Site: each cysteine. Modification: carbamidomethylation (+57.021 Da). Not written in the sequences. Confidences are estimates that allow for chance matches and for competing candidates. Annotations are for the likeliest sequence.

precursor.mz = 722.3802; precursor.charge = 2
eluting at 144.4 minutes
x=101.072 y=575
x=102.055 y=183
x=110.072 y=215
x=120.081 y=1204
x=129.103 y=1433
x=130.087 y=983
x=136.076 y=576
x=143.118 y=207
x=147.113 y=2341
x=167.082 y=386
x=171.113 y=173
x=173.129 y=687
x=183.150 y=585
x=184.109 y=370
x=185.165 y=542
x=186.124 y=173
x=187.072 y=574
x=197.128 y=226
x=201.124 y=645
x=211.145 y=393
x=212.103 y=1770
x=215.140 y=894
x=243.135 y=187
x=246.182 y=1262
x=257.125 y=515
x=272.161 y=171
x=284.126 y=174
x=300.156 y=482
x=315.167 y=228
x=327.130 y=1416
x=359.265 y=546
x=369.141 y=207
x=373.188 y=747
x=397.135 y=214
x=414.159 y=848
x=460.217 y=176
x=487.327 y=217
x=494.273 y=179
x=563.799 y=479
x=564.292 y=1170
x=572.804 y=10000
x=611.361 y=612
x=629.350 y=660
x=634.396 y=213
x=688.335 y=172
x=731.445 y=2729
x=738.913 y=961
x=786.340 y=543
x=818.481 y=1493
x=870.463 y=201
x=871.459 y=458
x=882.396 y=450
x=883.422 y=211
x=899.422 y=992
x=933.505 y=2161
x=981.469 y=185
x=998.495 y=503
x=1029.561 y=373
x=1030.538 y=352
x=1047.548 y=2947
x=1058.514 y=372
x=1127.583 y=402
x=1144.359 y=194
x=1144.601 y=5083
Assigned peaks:
m/z 147.113: y1
m/z 246.182: y2
m/z 359.265: y3
m/z 487.327: y4
m/z 634.396: y5
m/z 731.445: y6
m/z 818.481: y7
m/z 933.505: y8
m/z 1047.548: y9
m/z 1144.601: y10
m/z 572.804: y10++
m/z 629.350: y11++
m/z 187.072: b2
m/z 300.156: b3
m/z 129.103: y1-H2O
m/z 130.087: y1-NH3
m/z 1127.583: y10-NH3
m/z 563.799: y10-H2O++
m/z 564.292: y10-NH3++
m/z 272.161: a3
m/z 183.150: int IP-CO
m/z 184.109: int PN-CO
m/z 211.145: int IP
m/z 212.103: int PN
m/z 327.130: int PND
m/z 373.188: int PFQ
m/z 414.159: int PNDS
m/z 460.217: int SPFQ
m/z 101.072: imm Q
m/z 120.081: imm F
Leading candidate: ADIPNDSPFQIVK
P(correct): 99%
Not ruled out: n/a
Backbone bonds with an ion: 11 of 12
Source protein: Arginase-1 (ARG1, P05089)
Residues: 56-68
Species: Homo sapiens

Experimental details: The specimen is from Homo sapiens. Sample conditions: method: Q Exactive, LC-MS/MS. How were the ions fragmented? By HCD.